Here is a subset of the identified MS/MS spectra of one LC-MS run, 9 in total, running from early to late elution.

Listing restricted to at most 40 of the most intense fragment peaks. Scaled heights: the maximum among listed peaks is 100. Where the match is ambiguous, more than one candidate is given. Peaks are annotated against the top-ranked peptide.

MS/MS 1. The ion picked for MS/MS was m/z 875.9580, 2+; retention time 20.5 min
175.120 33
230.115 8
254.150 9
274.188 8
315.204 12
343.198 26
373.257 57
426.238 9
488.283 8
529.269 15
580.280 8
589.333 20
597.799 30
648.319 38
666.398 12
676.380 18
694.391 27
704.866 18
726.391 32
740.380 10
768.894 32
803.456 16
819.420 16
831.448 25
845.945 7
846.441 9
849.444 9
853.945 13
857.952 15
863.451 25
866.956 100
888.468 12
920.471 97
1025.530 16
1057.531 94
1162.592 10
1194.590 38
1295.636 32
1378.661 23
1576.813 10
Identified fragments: 175.120 y1 +R, 274.188 y2 +V, 373.257 y3 +V, 488.283 y4 +D, 589.333 y5 +T, 726.391 y6 +H, 863.451 y7 +H, 920.471 y8 +G, 1057.531 y9 +H, 529.269 y9 2+, 1194.590 y10 +H, 597.799 y10 2+, 1295.636 y11 +T, 648.319 y11 2+, 704.866 y12 2+ +I, 740.380 y13 2+ +A, 768.894 y14 2+ +G, 819.420 y15 2+ +T, 343.198 b4, 694.391 b7 +ITH, 831.448 b8 +H, 888.468 b9 +G, 1025.530 b10 +H, 1162.592 b11 +H, 1378.661 b13 +TD, 1576.813 b15 +VV, 254.150 b3-H2O, 676.380 b7-H2O, 315.204 a4, 666.398 a7, 803.456 a8, 866.956 prec-H2O 2+, 230.115 int(TGA)
Call: LTGAITHHGHHTDVVR [probable, 90%]
Molecular formula: C75H119N27O22; Theoretical neutral mass: 1749.9023 Da; Precursor error: -0.5 ppm; Share of listed intensity explained: 93%; Bonds covered: 15 of 15; Source protein: Armadillo repeat-containing protein 6 (ARMC6, Q6NXE6)

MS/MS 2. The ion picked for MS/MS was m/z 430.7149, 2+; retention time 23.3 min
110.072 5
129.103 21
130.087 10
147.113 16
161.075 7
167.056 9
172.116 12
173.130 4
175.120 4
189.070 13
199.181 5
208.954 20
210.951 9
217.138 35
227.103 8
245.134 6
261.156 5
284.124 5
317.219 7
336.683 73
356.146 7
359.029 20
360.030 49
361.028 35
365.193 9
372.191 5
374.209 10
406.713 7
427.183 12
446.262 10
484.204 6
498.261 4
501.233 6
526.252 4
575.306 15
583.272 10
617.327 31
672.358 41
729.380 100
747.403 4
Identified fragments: 147.113 y1 +K, 317.219 y3 +AV, 446.262 y4 +E, 575.306 y5 +E, 672.358 y6 +P, 336.683 y6 2+, 729.380 y7 +G, 365.193 y7 2+, 189.070 b2 +MG, 129.103 y1-H2O, 130.087 y1-NH3, 161.075 a2, 227.103 int(PE), 284.124 int(GPE), 356.146 int(PEE), 427.183 int(PEEA), 526.252 int(PEEAV)
Call: MGPEEAVK [secure, 99%]
Molecular formula: C36H61N9O13S; Theoretical neutral mass: 859.4110 Da; Precursor error: +5.0 ppm; Share of listed intensity explained: 54%; Bonds covered: 6 of 7; Source protein: Armadillo repeat-containing protein 6 (ARMC6, Q6NXE6)

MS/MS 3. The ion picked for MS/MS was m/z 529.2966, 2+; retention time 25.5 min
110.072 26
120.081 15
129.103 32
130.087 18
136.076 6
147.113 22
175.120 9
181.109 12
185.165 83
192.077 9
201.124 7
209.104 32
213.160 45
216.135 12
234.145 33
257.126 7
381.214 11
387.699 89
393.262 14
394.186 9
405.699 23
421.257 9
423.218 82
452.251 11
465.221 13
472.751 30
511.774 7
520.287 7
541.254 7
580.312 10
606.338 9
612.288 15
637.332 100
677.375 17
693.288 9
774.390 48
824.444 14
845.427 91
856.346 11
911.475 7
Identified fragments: 147.113 y1 +K, 234.145 y2 +S, 381.214 y3 +F, 452.251 y4 +A, 580.312 y5 +Q, 637.332 y6 +G, 774.390 y7 +H, 387.699 y7 2+, 845.427 y8 +A, 423.218 y8 2+, 472.751 y9 2+ +V, 213.160 b2 +LV, 421.257 b4 +AH, 606.338 b6 +GQ, 677.375 b7 +A, 824.444 b8 +F, 911.475 b9 +S, 129.103 y1-H2O, 130.087 y1-NH3, 216.135 y2-H2O, 185.165 a2, 393.262 a4, 520.287 prec-H2O 2+, 181.109 int(AH-CO), 209.104 int(AH), 257.126 int(GQA), 394.186 int(AHGQ), 110.072 imm(H), 120.081 imm(F)
Call: LVAHGQAFSK [secure, 99%]
Molecular formula: C48H76N14O13; Theoretical neutral mass: 1056.5716 Da; Precursor error: +6.6 ppm; Share of listed intensity explained: 89%; Bonds covered: 9 of 9; Source protein: Armadillo repeat-containing protein 6 (ARMC6, Q6NXE6)

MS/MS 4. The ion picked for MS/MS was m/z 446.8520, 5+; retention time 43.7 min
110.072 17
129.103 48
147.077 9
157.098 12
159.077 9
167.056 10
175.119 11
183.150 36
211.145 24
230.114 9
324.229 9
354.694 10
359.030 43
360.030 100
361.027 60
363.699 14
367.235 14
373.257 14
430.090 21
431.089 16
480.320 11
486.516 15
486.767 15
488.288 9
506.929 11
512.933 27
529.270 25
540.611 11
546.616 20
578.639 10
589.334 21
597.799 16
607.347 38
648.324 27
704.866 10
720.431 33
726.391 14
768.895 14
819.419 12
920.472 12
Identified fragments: 175.119 y1 +R, 373.257 y3 +VV, 488.288 y4 +D, 589.334 y5 +T, 726.391 y6 +H, 363.699 y6 2+, 920.472 y8 +GH, 529.270 y9 2+ +H, 597.799 y10 2+ +H, 648.324 y11 2+ +T, 704.866 y12 2+ +I, 768.895 y14 2+ +GA, 512.933 y14 3+, 819.419 y15 2+ +T, 546.616 y15 3+, 157.098 b2 +GV, 367.235 b4 +LP, 480.320 b5 +L, 354.694 y6-H2O 2+, 129.103 a2, 159.077 int(TG), 183.150 int(LP-CO), 211.145 int(LP), 230.114 int(TGA), 324.229 int(LPL), 110.072 imm(H)
Call: GVLPLLTGAITHHGHHTDVVR [secure, 99%]
Molecular formula: C99H160N32O27; Theoretical neutral mass: 2229.2131 Da; Precursor error: +4.7 ppm; Share of listed intensity explained: 53%; Bonds covered: 15 of 20; Source protein: Armadillo repeat-containing protein 6 (ARMC6, Q6NXE6)

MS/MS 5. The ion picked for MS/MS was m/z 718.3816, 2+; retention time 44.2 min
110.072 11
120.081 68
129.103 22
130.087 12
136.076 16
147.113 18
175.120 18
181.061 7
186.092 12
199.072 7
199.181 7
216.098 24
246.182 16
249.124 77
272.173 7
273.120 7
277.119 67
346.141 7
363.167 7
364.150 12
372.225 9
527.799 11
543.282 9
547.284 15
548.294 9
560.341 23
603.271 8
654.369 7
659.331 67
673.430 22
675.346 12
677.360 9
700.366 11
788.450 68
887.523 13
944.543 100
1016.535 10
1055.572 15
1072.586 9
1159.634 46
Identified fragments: 147.113 y1 +K, 246.182 y2 +V, 560.341 y5 +SNI, 673.430 y6 +L, 788.450 y7 +D, 887.523 y8 +V, 944.543 y9 +G, 1159.634 y11 +SQ, 277.119 b2 +FE, 364.150 b3 +S, 129.103 y1-H2O, 130.087 y1-NH3, 1055.572 y10-NH3, 527.799 y10-H2O 2+, 346.141 b3-H2O, 249.124 a2, 216.098 int(SQ), 273.120 int(SQG), 120.081 imm(F)
Call: FESQGVDLSNIVK [secure, 99%]
Molecular formula: C63H102N16O22; Theoretical neutral mass: 1434.7355 Da; Precursor error: +9.2 ppm; Share of listed intensity explained: 70%; Bonds covered: 9 of 12; Source protein: Armadillo repeat-containing protein 6 (ARMC6, Q6NXE6)

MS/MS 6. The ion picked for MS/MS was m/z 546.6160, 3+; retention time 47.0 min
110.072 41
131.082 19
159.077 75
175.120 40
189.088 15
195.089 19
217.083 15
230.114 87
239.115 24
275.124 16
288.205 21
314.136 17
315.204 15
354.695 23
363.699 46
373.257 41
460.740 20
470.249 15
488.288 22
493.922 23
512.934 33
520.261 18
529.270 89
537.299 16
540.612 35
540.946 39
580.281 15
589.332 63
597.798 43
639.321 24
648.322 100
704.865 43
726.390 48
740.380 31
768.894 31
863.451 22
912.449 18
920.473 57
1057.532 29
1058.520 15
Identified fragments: 175.120 y1 +R, 373.257 y3 +VV, 488.288 y4 +D, 589.332 y5 +T, 726.390 y6 +H, 363.699 y6 2+, 863.451 y7 +H, 920.473 y8 +G, 460.740 y8 2+, 1057.532 y9 +H, 529.270 y9 2+, 597.798 y10 2+ +H, 648.322 y11 2+ +T, 704.865 y12 2+ +I, 470.249 y12 3+, 740.380 y13 2+ +A, 493.922 y13 3+, 768.894 y14 2+ +G, 512.934 y14 3+, 159.077 b2 +TG, 230.114 b3 +A, 912.449 b9, 354.695 y6-H2O 2+, 520.261 y9-H2O 2+, 639.321 y11-H2O 2+, 131.082 a2, 540.612 prec-H2O 3+, 189.088 int(TD-CO), 195.089 int(HG), 217.083 int(TD), 239.115 int(TH), 275.124 int(HH), 110.072 imm(H), 540.946 prec-H2O 3+ M+1
Call: TGAITHHGHHTDVVR [secure, 99%]
Molecular formula: C69H108N26O21; Theoretical neutral mass: 1636.8182 Da; Precursor error: +4.8 ppm; Share of listed intensity explained: 93%; Bonds covered: 13 of 14; Source protein: Armadillo repeat-containing protein 6 (ARMC6, Q6NXE6)

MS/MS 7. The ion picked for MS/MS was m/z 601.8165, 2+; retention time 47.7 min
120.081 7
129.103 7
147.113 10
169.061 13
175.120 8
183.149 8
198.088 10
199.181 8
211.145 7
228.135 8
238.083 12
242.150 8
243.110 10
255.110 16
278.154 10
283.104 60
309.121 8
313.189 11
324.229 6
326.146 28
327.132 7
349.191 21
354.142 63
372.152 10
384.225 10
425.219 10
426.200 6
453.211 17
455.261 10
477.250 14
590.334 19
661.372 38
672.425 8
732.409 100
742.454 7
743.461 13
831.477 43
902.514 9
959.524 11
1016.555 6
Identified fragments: 147.113 y1 +K, 278.154 y2 +M, 349.191 y3 +A, 477.250 y4 +Q, 590.334 y5 +L, 661.372 y6 +A, 732.409 y7 +A, 831.477 y8 +V, 902.514 y9 +A, 1016.555 y11 +GG, 372.152 b5, 129.103 y1-H2O, 169.061 b2-H2O, 283.104 b4-H2O, 354.142 b5-H2O, 453.211 b6-H2O, 228.135 int(GAV), 242.150 int(LQ), 243.110 int(GGGA), 313.189 int(ALQ), 384.225 int(AALQ)
Call: EGGGAVAALQAMK [secure, 99%]
Molecular formula: C50H87N15O17S; Theoretical neutral mass: 1201.6125 Da; Precursor error: +4.9 ppm; Share of listed intensity explained: 72%; Bonds covered: 10 of 12; Source protein: Armadillo repeat-containing protein 6 (ARMC6, Q6NXE6)

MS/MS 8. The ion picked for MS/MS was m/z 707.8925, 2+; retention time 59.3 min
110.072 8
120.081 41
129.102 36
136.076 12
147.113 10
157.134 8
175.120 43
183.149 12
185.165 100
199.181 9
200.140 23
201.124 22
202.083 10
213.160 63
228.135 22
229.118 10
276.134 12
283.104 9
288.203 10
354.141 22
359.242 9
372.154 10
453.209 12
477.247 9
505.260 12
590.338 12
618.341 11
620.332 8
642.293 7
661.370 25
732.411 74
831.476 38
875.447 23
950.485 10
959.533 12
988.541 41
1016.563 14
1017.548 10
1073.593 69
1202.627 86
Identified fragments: 147.113 y1 +K, 477.247 y4 +QAM, 590.338 y5 +L, 661.370 y6 +A, 732.411 y7 +A, 831.476 y8 +V, 959.533 y10 +GA, 1016.563 y11 +G, 1073.593 y12 +G, 1202.627 y13 +E, 213.160 b2 +IV, 129.102 y1-H2O, 185.165 a2, 201.124 int(VE-CO), 228.135 int(GAV), 229.118 int(VE)
Call: IVEGGGAVAALQAMK [secure, 99%]
Molecular formula: C61H107N17O19S; Theoretical neutral mass: 1413.7650 Da; Precursor error: +3.9 ppm; Share of listed intensity explained: 62%; Bonds covered: 10 of 14; Source protein: Armadillo repeat-containing protein 6 (ARMC6, Q6NXE6)

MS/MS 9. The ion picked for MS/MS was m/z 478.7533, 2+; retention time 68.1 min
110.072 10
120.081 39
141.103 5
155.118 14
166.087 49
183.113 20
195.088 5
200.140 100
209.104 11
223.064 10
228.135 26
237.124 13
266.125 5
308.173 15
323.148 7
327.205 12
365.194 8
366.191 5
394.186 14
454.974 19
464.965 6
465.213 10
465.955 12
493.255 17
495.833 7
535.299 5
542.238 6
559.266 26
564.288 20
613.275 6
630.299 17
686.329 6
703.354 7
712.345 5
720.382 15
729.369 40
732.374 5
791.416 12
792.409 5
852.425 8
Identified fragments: 166.087 y1 +F, 237.124 y2 +A, 559.266 y5 +HGQ, 630.299 y6 +A, 729.369 y7 +V, 365.194 y7 2+, 228.135 b2 +NL, 327.205 b3 +V, 535.299 b5 +AH, 720.382 b7 +GQ, 791.416 b8 +A, 542.238 y5-NH3, 613.275 y6-NH3, 712.345 y7-NH3, 703.354 b7-NH3, 200.140 a2, 195.088 int(HG), 209.104 int(AH), 266.125 int(AHG), 308.173 int(VAH), 323.148 int(HGQ), 394.186 int(AHGQ), 110.072 imm(H), 120.081 imm(F)
Call: NLVAHGQAF [secure, 99%]
Molecular formula: C43H65N13O12; Theoretical neutral mass: 955.4876 Da; Precursor error: +4.7 ppm; Share of listed intensity explained: 73%; Bonds covered: 6 of 8; Source protein: Armadillo repeat-containing protein 6 (ARMC6, Q6NXE6)

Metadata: Taxonomy: Homo sapiens. Acquired with HCD fragmentation.